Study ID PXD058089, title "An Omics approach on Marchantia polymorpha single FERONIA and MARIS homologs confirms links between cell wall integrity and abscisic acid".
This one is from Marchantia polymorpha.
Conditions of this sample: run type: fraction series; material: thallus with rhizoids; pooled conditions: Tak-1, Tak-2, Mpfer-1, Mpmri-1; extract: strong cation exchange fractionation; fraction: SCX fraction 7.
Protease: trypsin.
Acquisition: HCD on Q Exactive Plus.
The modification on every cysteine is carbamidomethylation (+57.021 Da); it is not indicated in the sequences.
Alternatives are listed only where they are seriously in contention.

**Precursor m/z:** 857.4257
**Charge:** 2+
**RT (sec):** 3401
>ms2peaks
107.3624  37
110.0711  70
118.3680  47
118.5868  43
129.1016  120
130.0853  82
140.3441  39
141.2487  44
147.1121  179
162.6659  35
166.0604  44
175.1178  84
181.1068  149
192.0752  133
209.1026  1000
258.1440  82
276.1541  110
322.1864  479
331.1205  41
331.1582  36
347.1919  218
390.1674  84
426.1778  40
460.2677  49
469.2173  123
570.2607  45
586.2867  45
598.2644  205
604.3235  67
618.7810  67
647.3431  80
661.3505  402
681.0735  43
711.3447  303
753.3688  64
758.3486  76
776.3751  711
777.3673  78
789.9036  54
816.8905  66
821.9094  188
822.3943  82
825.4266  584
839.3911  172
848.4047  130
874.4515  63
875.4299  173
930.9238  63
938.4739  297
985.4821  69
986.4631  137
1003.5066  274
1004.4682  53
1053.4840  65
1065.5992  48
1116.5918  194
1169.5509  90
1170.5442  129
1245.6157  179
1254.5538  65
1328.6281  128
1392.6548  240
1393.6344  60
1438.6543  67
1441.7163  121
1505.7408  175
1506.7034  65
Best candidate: AHLM(ox)EIQVN(deam)GGSIAEK (confident, 99%)
Molecular formula: C72H120N20O26S; Monoisotopic mass: 1712.8403 Da; Share of listed intensity explained: 77%; Bonds covered: 14 of 15; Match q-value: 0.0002; Protein match: Ribosomal protein L3 (AXG93_461s1200, A0A176VDP4); Location: 179-194; Precursor neutral mass: 1712.837 Da
Labelled peaks:
  110.0711 imm H
  129.1016 y1-H2O
  130.0853 y1-NH3
  147.1121 y1
  181.1068 a2
  209.1026 b2
  258.1440 y2-H2O
  276.1541 y2
  322.1864 b3
  347.1919 y3
  390.1674 internal LM(ox)E
  460.2677 y4
  469.2173 b4
  598.2644 b5
  604.3235 y6
  618.7810 b12-H2O++
  647.3431 b6-CH4SO
  661.3505 y7
  711.3447 b6
  753.3688 y14++
  776.3751 y8
  789.9036 y15-CH4SO++
  821.9094 y15++
  822.3943 b7-NH3
  825.4266 precursor-CH4SO++
  875.4299 y9
  938.4739 b8
  985.4821 y10-H2O
  986.4631 y10-NH3
  1003.5066 y10
  1053.4840 b9
  1116.5918 y11
  1245.6157 y12
  1254.5538 b12
  1392.6548 y13
  1505.7408 y14